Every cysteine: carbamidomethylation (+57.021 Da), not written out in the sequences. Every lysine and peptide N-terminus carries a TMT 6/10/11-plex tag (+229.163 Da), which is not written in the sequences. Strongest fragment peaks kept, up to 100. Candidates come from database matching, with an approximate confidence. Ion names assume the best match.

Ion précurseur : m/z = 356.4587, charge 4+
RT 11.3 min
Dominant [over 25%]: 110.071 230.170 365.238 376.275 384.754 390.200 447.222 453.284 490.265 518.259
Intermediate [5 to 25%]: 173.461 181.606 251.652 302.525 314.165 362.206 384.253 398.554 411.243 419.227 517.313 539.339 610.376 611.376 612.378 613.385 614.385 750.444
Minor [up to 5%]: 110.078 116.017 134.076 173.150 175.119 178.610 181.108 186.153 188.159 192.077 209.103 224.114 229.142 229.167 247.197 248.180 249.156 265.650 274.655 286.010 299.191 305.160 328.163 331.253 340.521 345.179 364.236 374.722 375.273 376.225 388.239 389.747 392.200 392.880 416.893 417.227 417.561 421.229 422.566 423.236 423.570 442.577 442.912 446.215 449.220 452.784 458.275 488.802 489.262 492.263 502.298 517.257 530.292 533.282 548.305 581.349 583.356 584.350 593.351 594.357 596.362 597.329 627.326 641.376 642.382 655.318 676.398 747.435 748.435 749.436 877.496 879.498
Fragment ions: 110.071 is Imm-H | 175.119 is y1 | 230.170 is whole tag | 328.163 is b3^2 | 362.206 is a1 | 384.754 is y4^2 | 390.200 is b1 | 411.243 is y3 | 517.313 is y6^2 | 627.326 is a3 | 655.318 is b3
Suggested sequence: CHQKVHR
Posterior probability: 60%
Could also be: CQHKVHR, 10%; another sequence or form, 30%
Neutral mass: 1421.806 Da

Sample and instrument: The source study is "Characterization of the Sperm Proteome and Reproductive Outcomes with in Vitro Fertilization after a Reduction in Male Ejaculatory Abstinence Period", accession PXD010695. The material is from Homo sapiens. Sample conditions: material: sperm from semen; clinical group: normal. The enzyme used for digestion was trypsin. Tandem mass spectra were obtained on Orbitrap Fusion by means of HCD fragmentation.